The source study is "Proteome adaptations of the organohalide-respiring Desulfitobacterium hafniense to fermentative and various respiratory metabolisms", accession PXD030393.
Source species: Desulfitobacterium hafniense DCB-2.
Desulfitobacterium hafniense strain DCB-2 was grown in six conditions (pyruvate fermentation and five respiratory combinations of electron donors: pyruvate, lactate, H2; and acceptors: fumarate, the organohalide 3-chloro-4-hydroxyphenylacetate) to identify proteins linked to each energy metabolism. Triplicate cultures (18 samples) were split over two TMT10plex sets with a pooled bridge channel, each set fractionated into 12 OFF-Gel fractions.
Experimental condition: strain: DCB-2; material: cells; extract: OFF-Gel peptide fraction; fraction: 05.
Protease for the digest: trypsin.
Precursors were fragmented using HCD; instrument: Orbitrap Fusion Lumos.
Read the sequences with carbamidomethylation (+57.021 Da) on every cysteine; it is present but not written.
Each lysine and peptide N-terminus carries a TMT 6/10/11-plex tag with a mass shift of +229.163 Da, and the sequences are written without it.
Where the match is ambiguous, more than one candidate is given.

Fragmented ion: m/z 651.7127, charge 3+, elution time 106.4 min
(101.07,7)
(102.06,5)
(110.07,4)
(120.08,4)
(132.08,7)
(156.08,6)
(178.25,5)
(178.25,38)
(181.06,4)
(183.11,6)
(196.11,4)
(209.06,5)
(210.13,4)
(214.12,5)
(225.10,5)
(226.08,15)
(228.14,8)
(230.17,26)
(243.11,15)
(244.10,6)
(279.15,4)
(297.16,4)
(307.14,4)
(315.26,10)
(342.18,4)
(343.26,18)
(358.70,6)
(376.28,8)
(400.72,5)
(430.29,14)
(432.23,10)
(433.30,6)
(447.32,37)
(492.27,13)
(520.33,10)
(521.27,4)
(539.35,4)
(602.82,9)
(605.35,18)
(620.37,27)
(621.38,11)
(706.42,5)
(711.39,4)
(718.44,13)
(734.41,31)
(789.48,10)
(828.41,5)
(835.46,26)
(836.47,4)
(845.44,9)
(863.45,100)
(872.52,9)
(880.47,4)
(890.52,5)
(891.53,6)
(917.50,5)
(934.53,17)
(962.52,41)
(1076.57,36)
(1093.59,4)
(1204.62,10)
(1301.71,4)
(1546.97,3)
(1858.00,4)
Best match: FDLIATVQNTTSGK
P(correct): 0.90
Next best: none
Mods: only the fixed ones | Theoretical neutral mass: 1952.0984 Da | Error: +9.1 ppm | Cleavages seen: 10 of 13 | Protein's organism: Desulfitobacterium hafniense
Annotation:
101.07	immonium Q
120.08	immonium F
230.17	tag ion
376.28	y(1)
433.30	y(2)
492.27	b(2)
520.33	y(3)
605.35	b(3)
621.38	y(4)
718.44	b(4)
789.48	b(5)
836.47	y(6)
872.52	b(6)-H2O
890.52	b(6)